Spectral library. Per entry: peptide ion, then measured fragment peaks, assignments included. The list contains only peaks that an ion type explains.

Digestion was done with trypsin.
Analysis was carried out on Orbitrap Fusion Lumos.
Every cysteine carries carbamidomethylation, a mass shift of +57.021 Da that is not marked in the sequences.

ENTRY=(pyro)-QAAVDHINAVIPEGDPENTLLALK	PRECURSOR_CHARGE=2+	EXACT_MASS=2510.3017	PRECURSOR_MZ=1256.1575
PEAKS
  MZ = 110.071, height = 20, ion = H immonium
  MZ = 147.113, height = 11, ion = y1
  MZ = 260.196, height = 9, ion = y2
  MZ = 331.234, height = 11, ion = y3
  MZ = 341.145, height = 11, ion = int PEN
  MZ = 399.150, height = 17, ion = int PEGD
  MZ = 436.226, height = 6, ion = int HINA
  MZ = 442.191, height = 10, ion = int PENT
  MZ = 444.318, height = 14, ion = y4
  MZ = 555.278, height = 8, ion = int PENTL
  MZ = 577.271, height = 37, ion = a6
  MZ = 605.266, height = 98, ion = b6
  MZ = 625.245, height = 9, ion = int PEGDPE
  MZ = 668.358, height = 9, ion = int PENTLL
  MZ = 690.355, height = 19, ion = y13-NH3++
  MZ = 718.352, height = 48, ion = b7
  MZ = 772.489, height = 7, ion = y7
  MZ = 832.393, height = 59, ion = b8
  MZ = 875.431, height = 9, ion = a9
  MZ = 903.430, height = 92, ion = b9
  MZ = 974.504, height = 17, ion = a10
  MZ = 985.481, height = 8, ion = b10-NH3
  MZ = 998.587, height = 64, ion = y9
  MZ = 1002.500, height = 100, ion = b10
  MZ = 1087.589, height = 7, ion = a11
  MZ = 1098.560, height = 10, ion = b11-NH3
  MZ = 1115.581, height = 91, ion = b11
  MZ = 1396.726, height = 52, ion = y13
  MZ = 1509.821, height = 11, ion = y14
Assignment confidence: almost certain, 99%

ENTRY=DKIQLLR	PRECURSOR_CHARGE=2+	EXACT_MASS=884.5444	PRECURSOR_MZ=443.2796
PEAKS
  MZ = 158.092, height = 3, ion = y1-NH3
  MZ = 175.119, height = 18, ion = y1
  MZ = 226.118, height = 31, ion = b2-H2O
  MZ = 227.100, height = 4, ion = b2-NH3
  MZ = 227.175, height = 2, ion = int LL
  MZ = 242.150, height = 7, ion = int IQ
  MZ = 244.129, height = 19, ion = b2
  MZ = 271.176, height = 5, ion = y2-NH3
  MZ = 288.202, height = 7, ion = y2
  MZ = 329.218, height = 3, ion = a3
  MZ = 339.202, height = 8, ion = b3-H2O
  MZ = 340.186, height = 2, ion = b3-NH3
  MZ = 355.233, height = 6, ion = int IQL
  MZ = 357.213, height = 12, ion = b3
  MZ = 384.259, height = 3, ion = y3-NH3
  MZ = 401.286, height = 17, ion = y3
  MZ = 511.334, height = 7, ion = y4-H2O
  MZ = 512.320, height = 11, ion = y4-NH3
  MZ = 529.345, height = 82, ion = y4
  MZ = 625.404, height = 3, ion = y5-NH3
  MZ = 642.428, height = 100, ion = y5
  MZ = 753.498, height = 4, ion = y6-NH3
  MZ = 770.523, height = 13, ion = y6
  MZ = 885.552, height = 9, ion = precursor
Assignment confidence: almost certain, 99%

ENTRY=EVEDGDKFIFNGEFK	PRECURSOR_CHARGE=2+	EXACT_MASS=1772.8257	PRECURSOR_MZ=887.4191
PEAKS
  MZ = 102.055, height = 17, ion = a1
  MZ = 120.081, height = 36, ion = F immonium
  MZ = 129.102, height = 63, ion = y1-H2O
  MZ = 130.086, height = 19, ion = y1-NH3
  MZ = 147.113, height = 30, ion = y1
  MZ = 201.123, height = 100, ion = a2
  MZ = 211.108, height = 22, ion = b2-H2O
  MZ = 227.066, height = 8, ion = int ED-H2O
  MZ = 229.118, height = 21, ion = b2
  MZ = 245.077, height = 8, ion = int ED
  MZ = 276.169, height = 12, ion = y2-H2O
  MZ = 294.180, height = 72, ion = y2
  MZ = 301.113, height = 8, ion = int NGE
  MZ = 340.151, height = 9, ion = b3-H2O
  MZ = 417.123, height = 9, ion = int EDGD
  MZ = 480.245, height = 23, ion = y4
  MZ = 577.264, height = 8, ion = y5-NH3
  MZ = 594.288, height = 27, ion = y5
  MZ = 741.353, height = 59, ion = y6
  MZ = 773.356, height = 16, ion = y13++
  MZ = 854.439, height = 44, ion = y7
  MZ = 902.381, height = 21, ion = b8-H2O
  MZ = 920.394, height = 15, ion = b8
  MZ = 1001.507, height = 45, ion = y8
  MZ = 1033.474, height = 10, ion = b9
  MZ = 1129.617, height = 17, ion = y9
  MZ = 1301.646, height = 24, ion = y11
  MZ = 1545.736, height = 14, ion = y13
  MZ = 1773.824, height = 29, ion = precursor
Assignment confidence: almost certain, 99%